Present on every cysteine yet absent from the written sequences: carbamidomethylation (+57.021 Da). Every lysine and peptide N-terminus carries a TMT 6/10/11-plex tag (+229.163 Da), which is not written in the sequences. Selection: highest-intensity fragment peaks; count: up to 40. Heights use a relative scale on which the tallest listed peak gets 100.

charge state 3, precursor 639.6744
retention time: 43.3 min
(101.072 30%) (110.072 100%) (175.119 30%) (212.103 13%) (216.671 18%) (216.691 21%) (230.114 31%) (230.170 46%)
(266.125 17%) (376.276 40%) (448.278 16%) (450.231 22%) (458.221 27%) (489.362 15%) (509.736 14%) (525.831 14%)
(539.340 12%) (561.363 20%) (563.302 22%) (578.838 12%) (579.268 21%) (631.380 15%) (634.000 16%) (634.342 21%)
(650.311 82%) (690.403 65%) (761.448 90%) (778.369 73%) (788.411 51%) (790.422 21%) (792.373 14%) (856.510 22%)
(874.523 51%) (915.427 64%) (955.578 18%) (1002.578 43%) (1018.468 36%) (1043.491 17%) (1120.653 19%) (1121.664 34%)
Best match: AFLEALQHQAETSSR [99%]
Monoisotopic mass: 1915.9955 Da
Precursor mass error: +3.1 ppm
Explained intensity: 67%
Bond coverage: 11 of 14
Taxon: Rattus norvegicus
Explained peaks: 175.119 (y1), 450.231 (y4), 579.268 (y5), 650.311 (y6), 778.369 (y7), 915.427 (y8), 458.221 (y8++), 1043.491 (y9), 448.278 (b2), 561.363 (b3), 690.403 (b4), 761.448 (b5), 874.523 (b6), 1002.578 (b7), 634.342 (b9++), 856.510 (b6-H2O), 634.000 (p-NH3+++), 266.125 (QH internal), 101.072 (Q immonium), 110.072 (H immonium), 230.170 (intact tag)
Apparently also in the isolation window: ADFPAGIPECGTDALR [z=3] - 563.302 (b3), 788.411 (b6), 792.373 (y7), 1018.468 (y9)

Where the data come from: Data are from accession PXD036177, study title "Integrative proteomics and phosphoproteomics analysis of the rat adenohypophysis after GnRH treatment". Taxonomy: Rattus norvegicus. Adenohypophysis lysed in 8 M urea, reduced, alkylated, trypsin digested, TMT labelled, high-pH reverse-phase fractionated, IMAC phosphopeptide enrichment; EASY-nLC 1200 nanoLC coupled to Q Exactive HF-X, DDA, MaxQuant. Sample details: material: adenohypophysis; multiplexed conditions: negative control and GnRH (gonadorelin) treated. Proteins were cut into peptides with trypsin. Ions fragmented via HCD.